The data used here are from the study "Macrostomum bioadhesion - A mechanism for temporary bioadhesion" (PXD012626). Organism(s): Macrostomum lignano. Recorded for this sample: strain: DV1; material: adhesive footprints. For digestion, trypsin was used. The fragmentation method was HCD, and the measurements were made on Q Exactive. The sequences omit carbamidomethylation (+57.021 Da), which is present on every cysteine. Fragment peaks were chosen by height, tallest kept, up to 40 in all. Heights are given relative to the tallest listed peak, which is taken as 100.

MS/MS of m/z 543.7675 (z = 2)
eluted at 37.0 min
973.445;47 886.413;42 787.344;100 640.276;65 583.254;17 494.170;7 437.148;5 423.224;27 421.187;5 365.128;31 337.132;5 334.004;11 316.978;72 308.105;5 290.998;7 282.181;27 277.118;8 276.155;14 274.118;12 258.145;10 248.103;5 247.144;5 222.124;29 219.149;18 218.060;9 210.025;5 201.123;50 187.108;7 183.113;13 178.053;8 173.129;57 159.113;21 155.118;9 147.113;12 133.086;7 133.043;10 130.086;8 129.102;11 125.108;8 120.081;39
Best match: LSVFGCFEK
Posterior probability: 99%
Mods: only the fixed ones | Theoretical neutral mass: 1085.5216 Da | Cleavages seen: 8 of 8 | Measured neutral mass: 1085.520 Da | Order taken from the database: none
Peak labels: 120.08 = Imm-F, 129.10 = y(1)-H2O+, 130.09 = y(1)-NH3+, 133.04 = Imm-C(cam), 147.11 = y(1)+, 159.11 = int(SV-CO), 173.13 = a(2)+, 183.11 = b(2)-H2O+, 187.11 = int(SV), 201.12 = b(2)+, 218.06 = int(GC), 219.15 = int(VF-CO), 247.14 = int(VF), 258.15 = y(2)-H2O+, 276.16 = y(2)+, 277.12 = int(FE), 282.18 = b(3)-H2O+, 308.11 = int(CF), 365.13 = int(FGC), 423.22 = y(3)+, 437.15 = int(CFE), 494.17 = int(GCFE), 583.25 = y(4)+, 640.28 = y(5)+, 787.34 = y(6)+, 886.41 = y(7)+, 973.45 = y(8)+